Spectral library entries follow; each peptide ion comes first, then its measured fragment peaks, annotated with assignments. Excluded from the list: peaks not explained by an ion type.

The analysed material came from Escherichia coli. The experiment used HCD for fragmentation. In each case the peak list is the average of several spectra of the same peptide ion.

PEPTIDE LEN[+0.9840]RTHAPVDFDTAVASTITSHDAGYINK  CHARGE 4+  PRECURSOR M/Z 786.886
243.131: 90 b2; 244.128: 94 y2-NH3; 261.155: 354 y2; 272.159: 110 internal-TAV; 292.129: 148 internal-AGY; 312.155: 203 internal-PVD; 374.239: 121 y3; 376.687: 119 b6²⁺;
391.197: 132 internal-YIN; 412.206: 334 b7²⁺; 459.223: 113 y8²⁺; 460.732: 200 b8²⁺; 510.267: 231 b9²⁺; 553.268: 105 y10²⁺; 567.779: 594 b10²⁺; 574.246: 120 internal-PVDFD;
641.309: 138 b11²⁺; 665.361: 157 y6; 698.826: 409 b12²⁺; 703.847: 182 y13²⁺; 739.366: 321 y14²⁺; 740.350: 296 b13-H2O²⁺; 749.351: 263 b13²⁺; 752.368: 293 b6;
774.713: 201 y22³⁺; 775.863: 263 b14-H2O²⁺; 780.389: 220 y7; 784.869: 450 b14²⁺; 788.900: 279 y15²⁺; 795.409: 237 a7; 823.403: 999 b7; 834.402: 276 b15²⁺;
869.922: 147 b16²⁺; 870.418: 199 b16²⁺ isotope; 874.943: 192 y17²⁺; 917.445: 233 y8; 932.456: 186 y18²⁺; 1004.484: 450 y9; 1063.504: 222 y20²⁺; 1105.524: 537 y10;
1134.554: 145 b10; 1161.564: 93 y22²⁺; 1218.604: 179 y11; 1319.656: 121 y12; 1406.689: 219 y13; 1477.728: 256 y14
Probability: 0.99

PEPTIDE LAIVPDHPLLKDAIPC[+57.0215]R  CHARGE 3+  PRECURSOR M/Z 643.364
110.072: 556 Imm-H; 157.134: 561 a2; 158.093: 45 y1-NH3; 175.119: 241 y1; 185.092: 33 internal-PD-CO; 185.129: 940 b2; 185.165: 302 internal-IV-CO; 213.087: 74 internal-PD;
213.160: 112 internal-IV; 235.119: 137 internal-HP; 253.093: 78 internal-DH; 284.197: 73 internal-AIV; 298.213: 539 b3; 415.176: 106 y3-NH3; 421.220: 60 y7-H2O²⁺; 432.203: 445 y3;
449.214: 82 internal-VPDH; 545.287: 93 y4; 560.283: 96 internal-PDHPL; 591.837: 321 y10²⁺; 616.324: 423 y5; 651.361: 279 y11-H2O²⁺; 660.366: 444 y11²⁺; 673.367: 100 internal-PDHPLL;
717.882: 87 y12²⁺; 718.382: 96 y12²⁺ isotope; 731.346: 296 y6; 757.401: 137 y13-H2O²⁺; 766.406: 999 y13²⁺; 815.945: 259 y14²⁺; 859.446: 269 y7; 872.482: 103 y15²⁺;
908.002: 66 y16²⁺; 972.530: 199 y8; 1085.616: 151 y9; 1182.667: 970 y10
Probability: 0.99

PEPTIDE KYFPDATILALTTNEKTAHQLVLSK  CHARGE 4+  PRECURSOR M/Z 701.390
199.182: 90 internal-IL-CO; 201.125: 95 internal-LS; 213.088: 78 internal-PD; 216.100: 52 internal-TN; 216.136: 68 y2-H2O; 217.137: 86 internal-FP-CO; 227.177: 73 internal-IL; 234.147: 264 y2;
245.131: 88 internal-FP; 284.125: 102 internal-PDA; 292.168: 52 b2; 347.232: 327 y3; 385.174: 105 internal-PDAT; 403.201: 136 b7-H2O²⁺; 412.208: 75 b7²⁺; 421.227: 60 b3-H2O;
439.237: 148 b3; 446.302: 138 y4; 459.743: 154 b8-H2O²⁺; 468.748: 70 b8²⁺; 498.261: 81 internal-PDATI; 523.962: 71 y14³⁺; 525.293: 93 b9²⁺; 559.385: 101 y5;
560.810: 61 b10²⁺; 561.657: 77 y15³⁺; 611.341: 71 internal-PDATIL; 651.318: 97 b5; 684.389: 206 y12²⁺; 687.448: 104 y6; 722.357: 225 b6; 726.403: 80 y13-NH3²⁺;
734.915: 364 y13²⁺; 776.431: 85 y14-H2O²⁺; 776.930: 100 y14-NH3²⁺; 785.440: 787 y14²⁺; 805.394: 498 b7-H2O; 819.442: 91 b22³⁺; 823.404: 796 b7; 832.975: 89 y15-H2O²⁺;
833.475: 109 y15-NH3²⁺; 841.982: 579 y15²⁺; 868.494: 139 y16-H2O²⁺; 877.501: 830 y16²⁺; 895.544: 114 y8; 908.500: 89 a8; 918.481: 181 b8-H2O; 925.035: 76 y17-H2O²⁺;
925.534: 98 y17-NH3²⁺; 934.044: 496 y17²⁺; 936.491: 999 b8; 990.580: 93 y18²⁺; 996.590: 238 y9; 1049.574: 230 b9; 1120.612: 322 b10; 1124.690: 128 y10;
1337.733: 61 y24²⁺
Probability: 0.99

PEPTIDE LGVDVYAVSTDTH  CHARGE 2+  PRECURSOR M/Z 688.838
136.076: 613 Imm-Y; 143.118: 205 a2; 156.077: 999 y1; 171.113: 514 b2; 239.113: 226 y2-H2O; 257.124: 752 y2; 270.181: 175 b3; 272.124: 435 internal-GVD;
371.194: 176 internal-GVDV; 372.152: 203 y3; 378.167: 175 internal-DVY; 385.209: 789 b4; 449.205: 264 internal-DVYA; 473.199: 255 y4; 542.223: 251 y5-H2O; 560.231: 662 y5;
659.298: 369 y6; 730.340: 438 y7; 893.396: 491 y8; 992.475: 126 y9; 1107.494: 196 y10
Probability: 0.99

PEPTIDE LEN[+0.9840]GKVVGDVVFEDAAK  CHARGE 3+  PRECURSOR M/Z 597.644
129.102: 736 y1-H2O; 130.086: 158 y1-NH3; 147.113: 282 y1; 157.097: 118 internal-VG; 186.123: 132 internal-GK; 200.139: 124 y2-H2O; 201.123: 240 y2-NH3; 215.139: 999 a2;
218.150: 160 y2; 243.134: 391 b2; 249.123: 51 internal-FE-CO; 277.118: 74 internal-FE; 289.185: 179 y3; 301.150: 161 internal-N[+0.9840]GK; 314.171: 51 internal-DVV; 340.666: 47 y6²⁺;
392.144: 115 internal-FED; 400.220: 333 internal-N[+0.9840]GKV; 404.214: 239 y4; 463.182: 72 internal-FEDA; 515.248: 59 y5-H2O; 533.256: 292 y5; 642.345: 81 b6; 680.324: 898 y6;
741.414: 61 b7; 774.898: 161 y15²⁺; 779.400: 507 y7; 839.419: 95 y16²⁺; 878.459: 121 y8; 913.462: 291 b9; 1012.530: 221 b10; 1050.509: 453 y10;
1149.578: 402 y11; 1248.646: 171 y12
Probability: 0.99